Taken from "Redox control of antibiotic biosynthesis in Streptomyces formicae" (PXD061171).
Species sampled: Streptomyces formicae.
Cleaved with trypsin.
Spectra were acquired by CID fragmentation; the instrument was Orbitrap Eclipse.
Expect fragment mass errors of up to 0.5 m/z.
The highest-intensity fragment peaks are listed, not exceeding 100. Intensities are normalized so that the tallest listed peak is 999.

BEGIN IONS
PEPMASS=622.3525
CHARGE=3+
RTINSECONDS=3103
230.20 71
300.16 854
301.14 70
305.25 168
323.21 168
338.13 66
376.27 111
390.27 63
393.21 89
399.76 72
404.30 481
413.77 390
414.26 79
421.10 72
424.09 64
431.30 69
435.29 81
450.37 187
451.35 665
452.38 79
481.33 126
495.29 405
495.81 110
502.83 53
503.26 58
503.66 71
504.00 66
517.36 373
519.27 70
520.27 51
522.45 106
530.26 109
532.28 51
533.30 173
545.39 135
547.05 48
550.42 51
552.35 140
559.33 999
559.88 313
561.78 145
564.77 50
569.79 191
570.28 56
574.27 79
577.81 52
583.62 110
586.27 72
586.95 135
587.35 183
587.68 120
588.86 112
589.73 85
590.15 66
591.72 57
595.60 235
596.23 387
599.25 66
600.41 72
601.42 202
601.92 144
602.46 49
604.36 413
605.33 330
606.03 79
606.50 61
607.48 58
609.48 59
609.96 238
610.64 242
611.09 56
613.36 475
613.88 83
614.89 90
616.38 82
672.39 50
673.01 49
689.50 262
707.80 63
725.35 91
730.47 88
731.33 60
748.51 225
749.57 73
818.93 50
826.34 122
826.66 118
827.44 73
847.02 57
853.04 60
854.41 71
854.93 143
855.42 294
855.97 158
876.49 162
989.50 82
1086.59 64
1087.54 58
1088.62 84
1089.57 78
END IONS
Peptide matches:
#1 (tmtpro)-VVADHYQEPAK(tmtpro) (99%)
Modified residues: a TMTpro tag on the N-terminus and a TMTpro tag on K11
Chemical formula: C72[13C]14H135N17[15N]4O24
Precursor error: +0.9 ppm
Share of listed intensity explained: 31%
Bonds covered: 8 of 10
Protein match: Glycoside hydrolase (KY5_1385c, A0A291Q4G2)
Protein positions: 398-408
Precursor neutral mass: 1864.036 Da
Stretches of unproven order: A3-D4, E8-P9
Ion assignments: {"a1": 376.27, "y7^3": 393.21, "b1": 404.30, "b5^2": 413.77, "y1": 451.35, "y1 iso1": 452.38, "b6^2": 495.29, "b2": 503.26, "y2": 522.45, "b7^2": 559.33, "y3-H2O": 601.42, "b8-H2O^2": 614.89, "b4": 689.50, "y4-H2O": 730.47, "y4": 748.51, "y4 iso1": 749.57, "b5": 826.34, "y5": 876.49, "b6": 989.50}